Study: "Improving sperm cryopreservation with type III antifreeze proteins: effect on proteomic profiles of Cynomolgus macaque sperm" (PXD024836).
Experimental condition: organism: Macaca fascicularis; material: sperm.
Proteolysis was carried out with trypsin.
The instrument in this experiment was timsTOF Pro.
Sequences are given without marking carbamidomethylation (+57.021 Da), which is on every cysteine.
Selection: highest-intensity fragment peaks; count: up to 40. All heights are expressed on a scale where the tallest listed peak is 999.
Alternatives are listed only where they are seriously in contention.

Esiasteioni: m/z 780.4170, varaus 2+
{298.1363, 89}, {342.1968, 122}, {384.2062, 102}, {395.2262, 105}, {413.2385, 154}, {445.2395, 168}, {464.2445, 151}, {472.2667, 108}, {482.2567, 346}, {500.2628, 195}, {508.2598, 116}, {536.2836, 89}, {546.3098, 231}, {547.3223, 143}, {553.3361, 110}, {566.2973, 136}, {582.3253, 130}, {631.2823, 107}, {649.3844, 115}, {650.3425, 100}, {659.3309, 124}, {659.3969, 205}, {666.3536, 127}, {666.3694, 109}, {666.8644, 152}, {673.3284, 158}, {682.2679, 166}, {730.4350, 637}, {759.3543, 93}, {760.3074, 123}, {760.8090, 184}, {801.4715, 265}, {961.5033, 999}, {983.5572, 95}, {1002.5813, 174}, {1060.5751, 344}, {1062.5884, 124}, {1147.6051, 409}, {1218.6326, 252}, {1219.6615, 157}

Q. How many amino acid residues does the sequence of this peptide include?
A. It contains 15 residues.

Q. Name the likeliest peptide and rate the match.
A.
  EVLASVCAAITNIAK, 0.99

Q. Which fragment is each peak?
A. 546.3098 is y5 | 659.3969 is y6 +I | 730.4350 is y7 +A | 801.4715 is y8 +A | 961.5033 is y9 +C | 1060.5751 is y10 +V | 1147.6051 is y11 +S | 1218.6326 is y12 +A | 666.3694 is y13++ +L | 342.1968 is b3 +EVL | 413.2385 is b4 +A | 500.2628 is b5 +S | 759.3543 is b7 +VC | 395.2262 is b4-H2O | 482.2567 is b5-H2O | 472.2667 is a5

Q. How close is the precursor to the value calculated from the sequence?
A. -12.4 ppm, based on a calculated m/z of 780.4267.